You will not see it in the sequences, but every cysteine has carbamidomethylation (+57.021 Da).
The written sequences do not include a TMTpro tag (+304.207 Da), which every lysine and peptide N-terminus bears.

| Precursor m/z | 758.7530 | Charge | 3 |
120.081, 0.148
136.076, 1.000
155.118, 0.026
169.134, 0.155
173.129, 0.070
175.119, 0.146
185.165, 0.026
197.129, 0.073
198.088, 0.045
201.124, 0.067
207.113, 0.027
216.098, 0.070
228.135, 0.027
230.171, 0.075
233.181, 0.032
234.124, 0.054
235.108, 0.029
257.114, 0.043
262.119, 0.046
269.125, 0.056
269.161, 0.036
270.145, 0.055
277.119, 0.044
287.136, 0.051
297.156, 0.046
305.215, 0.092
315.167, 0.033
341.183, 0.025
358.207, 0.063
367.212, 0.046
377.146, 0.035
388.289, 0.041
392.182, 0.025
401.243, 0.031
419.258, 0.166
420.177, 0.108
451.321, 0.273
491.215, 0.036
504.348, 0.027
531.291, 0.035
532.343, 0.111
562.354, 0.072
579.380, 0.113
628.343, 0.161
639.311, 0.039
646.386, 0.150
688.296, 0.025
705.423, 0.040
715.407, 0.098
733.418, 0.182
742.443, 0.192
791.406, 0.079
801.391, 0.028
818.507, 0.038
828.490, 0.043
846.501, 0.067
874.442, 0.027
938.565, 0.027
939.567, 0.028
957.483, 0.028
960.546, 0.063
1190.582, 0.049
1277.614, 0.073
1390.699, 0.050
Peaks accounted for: y1 +K = 451.321; y2 +Q = 579.380; y3 +Y = 742.443; y5 +PV = 938.565; b1 +N = 419.258; b2 +I = 532.343; b3 +N = 646.386; b4 +S = 733.418; b5 +I = 846.501; b6 +N = 960.546; y2-NH3 = 562.354; b4-H2O = 715.407; b5-H2O = 828.490; a2 = 504.348; a4 = 705.423; a5 = 818.507; internal-PV-CO = 169.134; internal-SI-CO = 173.129; internal-PV = 197.129; internal-SI = 201.124; internal-IN = 228.135; internal-NF-CO = 234.124; internal-NF = 262.119; internal-INS-H2O = 297.156; internal-INS = 315.167; internal-NFD = 377.146; F immonium = 120.081; Y immonium = 136.076; whole tag = 305.215; y5 M+1 = 939.567
First choice: NINSINFDNPVYQK
Reliability: 0.99
PTMs: only the fixed ones; Theoretical neutral mass: 2273.2301 Da; Error: +3.1 ppm; Explained intensity: 67%; Cleavages seen: 10 of 13; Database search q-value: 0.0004; Protein's organism: Rattus norvegicus

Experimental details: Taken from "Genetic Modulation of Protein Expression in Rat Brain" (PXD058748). The sample derives from Rattus norvegicus. Sample conditions: material: whole brain. The sample was digested using trypsin. Spectra from Orbitrap Fusion, fragmentation method HCD.